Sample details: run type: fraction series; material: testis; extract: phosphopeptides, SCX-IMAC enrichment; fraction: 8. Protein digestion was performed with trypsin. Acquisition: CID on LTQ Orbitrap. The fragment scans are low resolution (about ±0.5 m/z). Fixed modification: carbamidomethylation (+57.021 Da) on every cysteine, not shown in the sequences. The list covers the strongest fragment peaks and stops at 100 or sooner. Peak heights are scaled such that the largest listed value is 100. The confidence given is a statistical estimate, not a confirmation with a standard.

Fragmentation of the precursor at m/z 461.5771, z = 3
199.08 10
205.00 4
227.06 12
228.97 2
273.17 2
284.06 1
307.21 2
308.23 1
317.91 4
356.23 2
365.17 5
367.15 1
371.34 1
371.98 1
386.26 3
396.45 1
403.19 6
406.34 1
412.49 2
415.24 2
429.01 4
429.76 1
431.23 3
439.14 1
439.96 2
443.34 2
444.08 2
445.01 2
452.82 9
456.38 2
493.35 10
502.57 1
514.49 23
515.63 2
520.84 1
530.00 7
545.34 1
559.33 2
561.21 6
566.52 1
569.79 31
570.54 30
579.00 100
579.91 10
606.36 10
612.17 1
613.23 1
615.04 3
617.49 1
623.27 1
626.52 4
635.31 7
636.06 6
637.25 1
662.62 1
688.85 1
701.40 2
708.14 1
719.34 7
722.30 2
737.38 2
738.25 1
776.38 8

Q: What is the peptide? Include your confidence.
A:
#1 LLETRFS(+79.97)PIAR (prob. 95%)

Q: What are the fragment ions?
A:
| m/z | ion |
|---|---|
| 514.49 | y8 2+ |
| 579.00 | y9 2+ |
| 635.31 | y10 2+ |
| 227.06 | b2 |
| 307.21 | b5 2+ |
| 606.36 | y5-NH3 |
| 530.00 | y9-H3PO4 2+ |
| 199.08 | a2 |

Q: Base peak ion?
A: You are looking at y9 2+ at m/z 579.00, which corresponds to the last 9 residues (ETRFSPIAR), charge 2+.

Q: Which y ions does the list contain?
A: y8, y9 and y10.

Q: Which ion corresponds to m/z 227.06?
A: For m/z 227.06, the assignment is b2: the first 2 residues (LL), charge 1+.

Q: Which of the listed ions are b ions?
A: b2 and b5.